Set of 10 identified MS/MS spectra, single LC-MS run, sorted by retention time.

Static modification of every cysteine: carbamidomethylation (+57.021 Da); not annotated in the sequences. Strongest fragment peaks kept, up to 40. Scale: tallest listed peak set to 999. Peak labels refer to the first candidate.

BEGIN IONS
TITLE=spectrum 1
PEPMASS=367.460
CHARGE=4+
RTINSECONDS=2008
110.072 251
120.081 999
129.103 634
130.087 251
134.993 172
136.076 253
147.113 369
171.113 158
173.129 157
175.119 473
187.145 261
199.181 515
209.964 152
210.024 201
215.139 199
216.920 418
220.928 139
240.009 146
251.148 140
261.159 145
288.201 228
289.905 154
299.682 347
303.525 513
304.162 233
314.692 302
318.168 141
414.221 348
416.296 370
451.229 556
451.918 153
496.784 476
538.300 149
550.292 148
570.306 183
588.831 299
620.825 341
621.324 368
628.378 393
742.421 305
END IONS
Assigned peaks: 175.119 is y1 +R | 288.201 is y2 +I | 416.296 is y3 +K | 628.378 is y5 +PD | 314.692 is y5 2+ | 742.421 is y6 +N | 496.784 is y8 2+ +HI | 570.306 is y9 2+ +M(+15.99) | 620.825 is y10 2+ +T | 414.221 is y10 3+ | 451.918 is y11 3+ +I | 588.831 is y10-CH4SO 2+ | 199.181 is a2 | 110.072 is imm(H) | 621.324 is y10 2+ iso1
Top hit: IITM(+15.99)HINPDKIR
Confidence in the match: confident

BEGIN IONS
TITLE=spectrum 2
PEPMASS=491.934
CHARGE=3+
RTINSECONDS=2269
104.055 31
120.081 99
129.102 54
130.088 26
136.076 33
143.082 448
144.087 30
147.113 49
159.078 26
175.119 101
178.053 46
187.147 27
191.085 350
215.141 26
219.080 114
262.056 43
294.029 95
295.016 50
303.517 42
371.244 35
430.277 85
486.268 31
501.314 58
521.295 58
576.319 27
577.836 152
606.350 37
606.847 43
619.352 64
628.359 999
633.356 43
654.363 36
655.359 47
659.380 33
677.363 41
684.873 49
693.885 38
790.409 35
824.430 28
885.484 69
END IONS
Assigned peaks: 175.119 is y1 +R | 430.277 is y4 +GVV | 501.314 is y5 +A | 659.380 is y7 +GT | 885.484 is y9 +PE | 521.295 is y10 2+ +R | 577.836 is y11 2+ +L | 628.359 is y12 2+ +T | 693.885 is y13 2+ +M | 219.080 is b2 +SM | 619.352 is y12-H2O 2+ | 684.873 is y13-H2O 2+ | 191.085 is a2 | 159.078 is int(GT) | 215.141 is int(TL) | 104.055 is imm(M)
Top hit: SMTLRPEGTAGVVR
Confidence in the match: confident

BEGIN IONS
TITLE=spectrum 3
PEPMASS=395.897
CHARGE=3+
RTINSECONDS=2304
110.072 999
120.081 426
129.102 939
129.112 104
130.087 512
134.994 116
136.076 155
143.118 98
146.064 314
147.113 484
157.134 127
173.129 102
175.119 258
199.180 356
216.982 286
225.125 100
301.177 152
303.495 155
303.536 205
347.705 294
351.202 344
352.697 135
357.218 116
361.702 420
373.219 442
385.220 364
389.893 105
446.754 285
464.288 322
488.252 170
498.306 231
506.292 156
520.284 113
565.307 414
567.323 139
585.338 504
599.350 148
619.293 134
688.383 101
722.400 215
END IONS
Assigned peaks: 147.113 is y1 +K | 351.202 is y3 +GF | 464.288 is y4 +L | 301.177 is y5 2+ +H | 688.383 is y6 +S | 385.220 is b3 +REV | 498.306 is b4 +L | 585.338 is b5 +S | 722.400 is b6 +H | 361.702 is b6 2+ | 446.754 is b8 2+ +LG | 520.284 is b9 2+ +F | 129.102 is y1-H2O | 130.087 is y1-NH3 | 506.292 is y9-H2O 2+ | 567.323 is b5-H2O | 352.697 is b6-H2O 2+ | 129.112 is a1 | 389.893 is precursor-H2O 3+ | 110.072 is imm(H) | 120.081 is imm(F)
Top hit: REVLSHLGFK
Confidence in the match: confident

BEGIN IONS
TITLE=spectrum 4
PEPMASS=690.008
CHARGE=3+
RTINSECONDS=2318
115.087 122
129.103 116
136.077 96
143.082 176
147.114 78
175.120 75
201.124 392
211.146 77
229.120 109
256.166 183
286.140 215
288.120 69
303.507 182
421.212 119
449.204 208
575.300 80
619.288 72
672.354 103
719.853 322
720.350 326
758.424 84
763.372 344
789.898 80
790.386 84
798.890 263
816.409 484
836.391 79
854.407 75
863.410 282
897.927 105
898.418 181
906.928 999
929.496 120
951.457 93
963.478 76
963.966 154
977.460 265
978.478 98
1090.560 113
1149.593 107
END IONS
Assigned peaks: 175.120 is y1 +R | 619.288 is y5 | 977.460 is y9 | 1090.560 is y10 +L | 719.853 is y13 2+ +PNH | 763.372 is y14 2+ +S | 798.890 is y15 2+ +A | 863.410 is y16 2+ +E | 906.928 is y17 2+ +S | 963.478 is y18 2+ +I | 143.082 is b2 +AA | 256.166 is b3 +I | 978.478 is b10 | 789.898 is y15-H2O 2+ | 790.386 is y15-NH3 2+ | 854.407 is y16-H2O 2+ | 897.927 is y17-H2O 2+ | 898.418 is y17-NH3 2+ | 115.087 is a2 | 201.124 is int(IS) | 288.120 is int(SEA) | 720.350 is y13 2+ iso1
Top hit: AAISEASPNHLGSLTNSNER
Confidence in the match: confident

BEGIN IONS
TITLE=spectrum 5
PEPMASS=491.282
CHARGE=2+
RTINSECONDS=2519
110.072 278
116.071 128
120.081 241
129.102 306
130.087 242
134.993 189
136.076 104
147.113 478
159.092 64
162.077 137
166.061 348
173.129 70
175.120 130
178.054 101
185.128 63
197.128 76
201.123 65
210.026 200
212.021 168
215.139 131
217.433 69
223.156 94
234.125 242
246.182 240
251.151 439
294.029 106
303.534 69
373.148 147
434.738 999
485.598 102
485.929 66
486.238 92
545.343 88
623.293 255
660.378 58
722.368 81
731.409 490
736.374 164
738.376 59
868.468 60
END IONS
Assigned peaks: 147.113 is y1 +K | 246.182 is y2 +V | 545.343 is y4 +WI | 660.378 is y5 +D | 731.409 is y6 +A | 868.468 is y7 +H | 434.738 is y7 2+ | 251.151 is b2 +IH | 623.293 is b5 +ADW | 736.374 is b6 +I | 129.102 is y1-H2O | 130.087 is y1-NH3 | 223.156 is a2 | 373.148 is int(ADW) | 486.238 is int(ADWI) | 110.072 is imm(H) | 159.092 is imm(W)
Top hit: IHADWIVK
Confidence in the match: confident

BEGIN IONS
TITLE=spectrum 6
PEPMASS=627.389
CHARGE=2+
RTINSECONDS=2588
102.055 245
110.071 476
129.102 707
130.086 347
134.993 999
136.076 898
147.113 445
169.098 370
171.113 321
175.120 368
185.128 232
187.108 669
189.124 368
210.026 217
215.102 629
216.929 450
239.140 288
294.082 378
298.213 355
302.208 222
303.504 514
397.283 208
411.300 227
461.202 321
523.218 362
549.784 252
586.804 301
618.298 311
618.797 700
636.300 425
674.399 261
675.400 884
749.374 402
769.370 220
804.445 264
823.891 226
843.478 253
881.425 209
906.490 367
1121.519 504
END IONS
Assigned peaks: 175.120 is y1 +R | 843.478 is y8 | 185.128 is b2 +IA | 298.213 is b3 +I | 411.300 is b4 +I
Top hit: IAIIIGSTRPGR
Confidence in the match: fairly confident

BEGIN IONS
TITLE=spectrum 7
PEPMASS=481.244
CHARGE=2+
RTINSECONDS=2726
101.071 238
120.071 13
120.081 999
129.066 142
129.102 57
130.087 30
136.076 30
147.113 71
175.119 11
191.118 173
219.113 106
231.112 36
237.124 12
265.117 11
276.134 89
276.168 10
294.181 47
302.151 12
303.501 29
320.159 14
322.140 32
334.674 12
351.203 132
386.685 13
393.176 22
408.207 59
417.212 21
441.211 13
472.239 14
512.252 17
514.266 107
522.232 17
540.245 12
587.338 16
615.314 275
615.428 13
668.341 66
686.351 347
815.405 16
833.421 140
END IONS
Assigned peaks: 147.113 is y1 +K | 294.181 is y2 +F | 351.203 is y3 +G | 514.266 is y4 +Y | 615.314 is y5 +T | 686.351 is y6 +A | 833.421 is y7 +F | 417.212 is y7 2+ | 129.066 is b2 +GA | 276.134 is b3 +F | 129.102 is y1-H2O | 130.087 is y1-NH3 | 668.341 is y6-H2O | 334.674 is y6-H2O 2+ | 815.405 is y7-H2O | 408.207 is y7-H2O 2+ | 101.071 is a2 | 472.239 is precursor-H2O 2+ | 191.118 is int(AF-CO) | 219.113 is int(AF) | 237.124 is int(TY-CO) | 265.117 is int(TY) | 302.151 is int(FAT-H2O) | 320.159 is int(FAT) | 322.140 is int(TYG) | 393.176 is int(ATYG) | 120.081 is imm(F) | 136.076 is imm(Y)
Top hit: GAFATYGFK
Confidence in the match: confident

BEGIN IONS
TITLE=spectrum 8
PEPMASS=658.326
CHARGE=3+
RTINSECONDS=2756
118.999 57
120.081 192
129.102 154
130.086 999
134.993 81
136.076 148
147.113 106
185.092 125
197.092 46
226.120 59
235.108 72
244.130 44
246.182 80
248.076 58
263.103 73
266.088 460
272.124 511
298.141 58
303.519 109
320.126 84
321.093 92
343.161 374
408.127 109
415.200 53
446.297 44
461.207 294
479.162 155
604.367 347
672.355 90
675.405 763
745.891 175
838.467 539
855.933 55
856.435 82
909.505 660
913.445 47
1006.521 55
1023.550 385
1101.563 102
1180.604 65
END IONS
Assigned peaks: 1101.563 is y9 | 672.355 is y12 2+ +GGK | 745.891 is y13 2+ +F | 855.933 is y15 2+ +GY | 913.445 is y16 2+ +D | 263.103 is b2 +FD | 320.126 is b3 +G | 235.108 is a2 | 120.081 is imm(F) | 136.076 is imm(Y) | 856.435 is y15 2+ iso1
Top hit: FDGYFGGKPHLDSITYR
Confidence in the match: fairly confident

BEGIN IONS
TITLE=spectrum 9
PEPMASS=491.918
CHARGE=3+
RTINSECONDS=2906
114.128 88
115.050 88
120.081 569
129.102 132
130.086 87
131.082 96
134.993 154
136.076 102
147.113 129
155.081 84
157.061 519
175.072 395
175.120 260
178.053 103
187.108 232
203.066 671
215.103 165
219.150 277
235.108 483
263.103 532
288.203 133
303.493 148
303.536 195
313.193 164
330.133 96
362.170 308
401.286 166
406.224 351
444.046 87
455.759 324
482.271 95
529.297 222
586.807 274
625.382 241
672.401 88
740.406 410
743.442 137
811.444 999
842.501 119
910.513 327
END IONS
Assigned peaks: 175.120 is y1 +R | 288.203 is y2 +I | 401.286 is y3 +L | 625.382 is y5 +SH | 313.193 is y5 2+ | 740.406 is y6 +D | 811.444 is y7 +A | 406.224 is y7 2+ | 910.513 is y8 +V | 455.759 is y8 2+ | 529.297 is y9 2+ +F | 586.807 is y10 2+ +D | 203.066 is b2 +SD | 175.072 is a2 | 187.108 is int(DV-CO) | 215.103 is int(DV) | 235.108 is int(DF-CO) | 263.103 is int(DF) | 330.133 is int(DVD) | 362.170 is int(VDF) | 120.081 is imm(F)
Top hit: SDVDFVADSHLIR
Confidence in the match: confident

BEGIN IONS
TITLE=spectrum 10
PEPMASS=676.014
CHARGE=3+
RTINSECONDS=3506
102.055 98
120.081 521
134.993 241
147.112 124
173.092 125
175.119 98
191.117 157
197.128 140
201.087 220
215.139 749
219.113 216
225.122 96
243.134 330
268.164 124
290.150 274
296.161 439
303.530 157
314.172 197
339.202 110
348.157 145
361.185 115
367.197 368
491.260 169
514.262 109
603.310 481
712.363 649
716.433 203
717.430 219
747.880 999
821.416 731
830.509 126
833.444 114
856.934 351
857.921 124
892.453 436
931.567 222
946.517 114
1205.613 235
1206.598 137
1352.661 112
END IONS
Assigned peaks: 175.119 is y1 +R | 491.260 is y4 +TQS | 833.444 is y7 +DKV | 1205.613 is y11 | 712.363 is y13 2+ +AF | 747.880 is y14 2+ +A | 856.934 is y16 2+ +AF | 892.453 is y17 2+ +A | 243.134 is b2 +EL | 314.172 is b3 +A | 603.310 is b6 +AFA | 821.416 is b8 +AF | 225.122 is b2-H2O | 296.161 is b3-H2O | 367.197 is b4-H2O | 514.262 is b5-H2O | 102.055 is a1 | 215.139 is a2 | 191.117 is int(AF-CO) | 219.113 is int(AF) | 290.150 is int(AAF) | 361.185 is int(AAFA) | 120.081 is imm(F)
Top hit: ELAAFAAFGSDLDKVTQSR
Confidence in the match: confident

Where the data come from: organism=Cohnella sp. A xanthan-degrading Cohnella sp. isolate from spoiled food thickener was grown on LB, glucose mineral medium or xanthan mineral medium. Culture supernatant secretomes (three biological replicates per medium) were compared by label-free proteomics to find xanthan-induced enzymes, leading to the xanthanase CspXan9 and its novel CBM66 xanthan-binding module. Culture supernatants in LDS buffer, short NuPAGE run, in-gel trypsin digestion; nanoLC C18 110 min gradient on Q Exactive HF-X, positive DDA HCD; MaxQuant LFQ. Peptides were generated by digestion with trypsin. How were the ions fragmented? By HCD.